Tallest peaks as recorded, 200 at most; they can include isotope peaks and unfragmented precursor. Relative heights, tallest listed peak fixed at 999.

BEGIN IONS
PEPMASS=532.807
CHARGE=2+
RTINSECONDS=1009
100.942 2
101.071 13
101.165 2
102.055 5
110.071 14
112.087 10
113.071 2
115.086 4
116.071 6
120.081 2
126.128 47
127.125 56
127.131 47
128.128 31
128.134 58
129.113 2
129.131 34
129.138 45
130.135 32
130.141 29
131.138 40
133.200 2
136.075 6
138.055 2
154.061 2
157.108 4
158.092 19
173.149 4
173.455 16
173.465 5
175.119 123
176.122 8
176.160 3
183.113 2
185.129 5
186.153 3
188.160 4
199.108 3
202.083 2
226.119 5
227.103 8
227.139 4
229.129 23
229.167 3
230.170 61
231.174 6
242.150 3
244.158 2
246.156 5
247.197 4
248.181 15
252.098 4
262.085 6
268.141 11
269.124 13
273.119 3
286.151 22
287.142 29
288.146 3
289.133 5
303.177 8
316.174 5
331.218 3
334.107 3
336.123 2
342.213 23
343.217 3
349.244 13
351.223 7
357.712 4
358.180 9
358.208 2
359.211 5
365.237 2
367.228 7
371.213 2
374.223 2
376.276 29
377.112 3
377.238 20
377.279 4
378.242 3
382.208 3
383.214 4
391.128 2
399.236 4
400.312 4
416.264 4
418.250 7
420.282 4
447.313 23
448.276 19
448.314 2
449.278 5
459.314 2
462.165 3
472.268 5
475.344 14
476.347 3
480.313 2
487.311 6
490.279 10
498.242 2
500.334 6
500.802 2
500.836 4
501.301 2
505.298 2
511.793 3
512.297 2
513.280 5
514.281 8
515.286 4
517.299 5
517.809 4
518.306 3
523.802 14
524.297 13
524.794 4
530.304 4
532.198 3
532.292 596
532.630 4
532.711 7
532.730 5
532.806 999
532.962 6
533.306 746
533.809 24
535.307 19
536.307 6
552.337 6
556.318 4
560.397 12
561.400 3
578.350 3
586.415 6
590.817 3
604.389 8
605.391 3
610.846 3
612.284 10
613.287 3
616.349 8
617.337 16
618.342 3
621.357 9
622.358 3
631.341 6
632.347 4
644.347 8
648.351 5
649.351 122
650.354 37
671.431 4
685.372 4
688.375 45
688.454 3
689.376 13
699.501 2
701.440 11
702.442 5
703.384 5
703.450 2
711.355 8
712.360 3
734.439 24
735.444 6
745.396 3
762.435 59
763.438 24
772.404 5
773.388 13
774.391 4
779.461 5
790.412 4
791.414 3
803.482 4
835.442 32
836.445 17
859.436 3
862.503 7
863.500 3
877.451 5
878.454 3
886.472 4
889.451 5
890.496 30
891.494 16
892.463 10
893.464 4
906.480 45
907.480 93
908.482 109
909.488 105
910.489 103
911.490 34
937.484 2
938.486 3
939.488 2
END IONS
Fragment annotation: p++ 532.806, p++ isotope 533.306, y1+ 175.119, b4+ 649.351, cleaved tag 230.170, b5+ 762.435, reporter ion 128.134, reporter ion 127.125, reporter ion 127.131, reporter ion 126.128, reporter ion 129.138, y6+ 688.375, reporter ion 131.138, b4+ isotope 650.354, reporter ion 129.131, reporter ion 130.135, reporter ion 128.128, b6+ 890.496, reporter ion 130.141, b5+ isotope 763.438, a5+ 734.439, p++ 2nd isotope 533.809, y2-NH3+ 286.151, b1+ 377.238, b2+ 448.276, b3+ 535.307, y1-NH3+ 158.092, y5+ 617.337, b6+ isotope 891.494, p-H2O++ 523.802, a1+ 349.244, p-NH3++ 524.297, Q immonium 101.071, y6+ isotope 689.376, R-NH3 immonium 112.087, a4+ 621.357, y1+ isotope 176.122, y2+ 303.177, a6+ 862.503, b4-H2O+ 631.341, b3+ isotope 536.307, a5+ isotope 735.444, cleaved tag isotope 231.174, b3-H2O+ 517.299, y4-NH3+ 513.280, b2+ isotope 449.278, y4+ 530.304, a2+ 420.282, p-NH3++ isotope 524.794, y1-H2O+ 157.108, b4-H2O+ isotope 632.347, y3+ 416.264, y3-NH3+ 399.236, a6+ isotope 863.500, a4+ isotope 622.358, b1+ isotope 378.242, b3-H2O+ isotope 518.306, y5+ isotope 618.342, int ASN 273.119, F immonium 120.081, y4-H2O+ 512.297, R immonium 129.113
Matches:
1. (+229.16)-FASNIQR	near certain, 99%
PTMs: a TMT 6/10/11-plex tag on the N-terminus
Theoretical neutral mass: 1063.5977 Da
Backbone bonds with an ion: 6 of 6
Organism: Homo sapiens
Stretches of unproven order: none
Looks chimeric with: (+229.16)-TSPEELVNDHAR (3+, m/z 532.94): y2+ 246.156, y3+ 383.214, b2+ 418.250, y4+ 498.242, y5+ 612.284, b4+ 644.347, y6+ 711.355, b5+ 773.388, b6+ 886.472

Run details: Source organism: Homo sapiens. Sample conditions: material: sperm from semen; clinical group: normal. The enzyme used for digestion was trypsin. Mass spectrometer: Orbitrap Fusion. Fragmentation method: HCD.